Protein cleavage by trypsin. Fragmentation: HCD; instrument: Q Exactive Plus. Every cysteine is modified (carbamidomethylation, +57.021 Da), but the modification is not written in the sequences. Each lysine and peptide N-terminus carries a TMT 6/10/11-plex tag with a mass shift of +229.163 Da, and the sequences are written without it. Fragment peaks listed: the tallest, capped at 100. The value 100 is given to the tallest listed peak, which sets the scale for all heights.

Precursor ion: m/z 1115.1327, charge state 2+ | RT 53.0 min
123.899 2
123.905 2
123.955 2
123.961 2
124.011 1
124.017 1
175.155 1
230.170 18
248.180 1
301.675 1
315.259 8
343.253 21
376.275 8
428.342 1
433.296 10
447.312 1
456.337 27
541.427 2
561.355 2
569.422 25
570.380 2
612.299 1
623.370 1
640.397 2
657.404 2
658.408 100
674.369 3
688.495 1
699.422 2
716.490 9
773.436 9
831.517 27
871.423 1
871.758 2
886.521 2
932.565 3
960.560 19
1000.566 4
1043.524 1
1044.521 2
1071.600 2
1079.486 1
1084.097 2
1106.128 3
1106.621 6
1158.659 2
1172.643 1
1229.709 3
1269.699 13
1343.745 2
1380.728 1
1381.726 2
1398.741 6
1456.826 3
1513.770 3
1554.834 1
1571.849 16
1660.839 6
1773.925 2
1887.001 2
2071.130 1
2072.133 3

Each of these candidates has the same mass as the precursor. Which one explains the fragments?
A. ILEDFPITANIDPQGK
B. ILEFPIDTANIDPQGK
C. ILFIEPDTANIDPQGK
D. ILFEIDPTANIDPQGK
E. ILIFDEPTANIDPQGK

It is E, ILIFDEPTANIDPQGK. b and y ions matched in the spectrum: 18 for A, 18 for B, 20 for C, 20 for D and 25 for E.

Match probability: 99%
Fragment matches: 658.408 (y4), 831.517 (b5), 456.337 (b2), 569.422 (b3), 343.253 (b1), 960.560 (b6), 230.170 (whole tag), 1571.849 (b12), 1269.699 (y10), 433.296 (y2), 716.490 (b4), 773.436 (y5), 315.259 (a1), 376.275 (y1), 1398.741 (y11), 1106.621 (p-NH3^2), 1660.839 (y13), 1000.566 (y7), 1106.128 (p-H2O^2), 1513.770 (y12), 932.565 (a6), 1456.826 (b11), 1343.745 (b10), 1071.600 (y8), 886.521 (y6), 1381.726 (y11-NH3), 541.427 (a3), 561.355 (y3), 640.397 (y4-H2O), 1158.659 (b8), 1773.925 (y14), 1887.001 (y15), 1380.728 (y11-H2O), 612.299 (internal PTANID), 688.495 (a4), 428.342 (a2), 1172.643 (y9), 1554.834 (b12-NH3)